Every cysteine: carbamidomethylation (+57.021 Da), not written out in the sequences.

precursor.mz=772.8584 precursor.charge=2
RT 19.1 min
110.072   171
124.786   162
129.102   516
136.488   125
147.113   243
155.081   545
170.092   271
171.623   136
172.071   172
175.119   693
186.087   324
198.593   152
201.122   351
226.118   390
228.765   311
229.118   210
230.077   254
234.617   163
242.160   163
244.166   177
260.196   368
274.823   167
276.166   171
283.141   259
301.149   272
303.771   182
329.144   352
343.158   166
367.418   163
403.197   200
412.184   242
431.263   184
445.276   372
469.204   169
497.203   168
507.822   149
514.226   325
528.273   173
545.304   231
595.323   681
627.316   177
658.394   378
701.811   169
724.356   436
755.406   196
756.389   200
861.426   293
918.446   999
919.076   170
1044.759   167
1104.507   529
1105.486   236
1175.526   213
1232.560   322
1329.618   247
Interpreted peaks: 110.072: immonium H; 175.119: y1; 186.087: int GAG; 226.118: int PGA; 276.166: y2; 283.141: int PGAG; 412.184: int PGAGE; 469.204: int PGAGEG; 595.323: y5; 724.356: y6; 861.426: y7; 918.446: y8; 1104.507: y10; 1175.526: y11; 1232.560: y12; 1329.618: y13
Sequence: GGTPGAGEGHEGYVTR
Confidence: confident
Calculated mass: 1543.7015 Da; Mass error: +0.5 ppm; Matched intensity: 40%; Bond coverage: 10 of 15; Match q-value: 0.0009; Precursor neutral mass: 1543.702 Da

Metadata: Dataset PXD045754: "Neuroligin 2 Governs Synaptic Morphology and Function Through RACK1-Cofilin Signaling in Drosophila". The sample analysed here came from Drosophila melanogaster. Sample conditions: extract: affinity pull-down. Proteins were proteolysed with trypsin. The measurements used Q Exactive as the mass spectrometer and HCD for fragmentation.